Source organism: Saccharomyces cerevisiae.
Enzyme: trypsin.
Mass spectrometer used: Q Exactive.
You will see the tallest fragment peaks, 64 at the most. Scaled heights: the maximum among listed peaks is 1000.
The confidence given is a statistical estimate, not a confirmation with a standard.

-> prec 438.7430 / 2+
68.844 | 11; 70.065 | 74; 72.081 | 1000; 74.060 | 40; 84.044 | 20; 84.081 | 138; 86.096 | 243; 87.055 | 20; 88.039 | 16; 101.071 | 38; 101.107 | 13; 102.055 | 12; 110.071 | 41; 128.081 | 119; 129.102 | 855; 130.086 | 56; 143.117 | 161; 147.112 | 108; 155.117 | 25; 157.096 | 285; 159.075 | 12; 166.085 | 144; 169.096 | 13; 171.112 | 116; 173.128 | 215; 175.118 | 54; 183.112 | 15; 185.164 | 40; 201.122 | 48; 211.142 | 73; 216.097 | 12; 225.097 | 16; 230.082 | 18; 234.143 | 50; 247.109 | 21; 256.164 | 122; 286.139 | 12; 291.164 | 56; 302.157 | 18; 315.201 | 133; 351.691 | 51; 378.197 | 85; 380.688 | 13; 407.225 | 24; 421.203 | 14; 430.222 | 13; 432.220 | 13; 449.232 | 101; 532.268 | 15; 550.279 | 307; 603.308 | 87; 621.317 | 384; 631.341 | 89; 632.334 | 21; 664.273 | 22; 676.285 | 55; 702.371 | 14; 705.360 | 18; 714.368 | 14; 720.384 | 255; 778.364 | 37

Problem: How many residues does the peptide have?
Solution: It contains 10 residues.

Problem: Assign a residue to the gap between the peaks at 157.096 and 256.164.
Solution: Difference 99.068, in line with valine (V) (residue mass 99.068).

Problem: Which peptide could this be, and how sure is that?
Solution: GVVATASGSK
Probability correct: 0.99

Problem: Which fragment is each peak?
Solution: 72.081 imm V; 74.060 imm T; 84.081 imm K-17; 101.107 imm K; 129.102 a2; 130.086 y1-17; 143.117 internal VA-28; 147.112 y1; 157.096 b2; 159.075 internal AS; 171.112 internal VA; 216.097 internal ASG; 234.143 y2; 256.164 b3; 291.164 y3; 302.157 y7-18^2; 351.691 y8-18^2; 378.197 y4; 430.222 parent-17^2; 449.232 y5; 532.268 y6-18; 550.279 y6; 603.308 y7-18; 621.317 y7; 702.371 y8-18; 720.384 y8

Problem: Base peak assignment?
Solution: The peak at m/z 72.081 belongs to imm V, i.e. the immonium ion of valine.